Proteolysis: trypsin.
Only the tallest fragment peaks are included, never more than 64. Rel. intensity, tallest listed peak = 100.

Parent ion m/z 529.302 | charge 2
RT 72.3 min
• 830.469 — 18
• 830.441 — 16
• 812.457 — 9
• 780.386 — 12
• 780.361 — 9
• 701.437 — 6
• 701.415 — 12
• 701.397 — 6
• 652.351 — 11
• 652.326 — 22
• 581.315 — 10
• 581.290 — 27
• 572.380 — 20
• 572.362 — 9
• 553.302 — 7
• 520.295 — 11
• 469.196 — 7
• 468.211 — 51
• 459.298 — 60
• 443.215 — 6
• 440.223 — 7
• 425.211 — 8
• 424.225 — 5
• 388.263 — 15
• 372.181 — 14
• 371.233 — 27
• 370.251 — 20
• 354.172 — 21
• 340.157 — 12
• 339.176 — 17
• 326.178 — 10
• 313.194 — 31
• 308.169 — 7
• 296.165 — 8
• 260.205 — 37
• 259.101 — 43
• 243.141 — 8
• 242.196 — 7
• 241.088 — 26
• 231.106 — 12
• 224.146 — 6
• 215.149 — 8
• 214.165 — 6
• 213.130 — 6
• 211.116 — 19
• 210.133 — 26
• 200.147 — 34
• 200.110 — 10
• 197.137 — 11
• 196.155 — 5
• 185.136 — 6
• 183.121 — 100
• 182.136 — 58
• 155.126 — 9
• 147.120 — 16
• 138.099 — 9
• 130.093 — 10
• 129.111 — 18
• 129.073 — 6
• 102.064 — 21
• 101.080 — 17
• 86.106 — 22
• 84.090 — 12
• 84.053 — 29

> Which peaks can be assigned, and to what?
y3+	388.263
y4+	459.298
y5+	572.380
y6+	701.415
y7+	830.469
y3-H2O+	370.251
y3-NH3+	371.233
y7-H2O+	812.457
b3-H2O+	339.176
b3-NH3+	340.157
b4-H2O+	468.211
b4-NH3+	469.196
b5-H2O+	581.290
b6-H2O+	652.326
b7-H2O+	780.386
prec-H2O++	520.295
int(EEI-H2O)	354.172
int(EEI)	372.181
int(EEIA)	443.215

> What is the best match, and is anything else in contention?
{"QVEEIAQLK": "99%"}

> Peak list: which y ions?
y3, y4, y5, y6 and y7.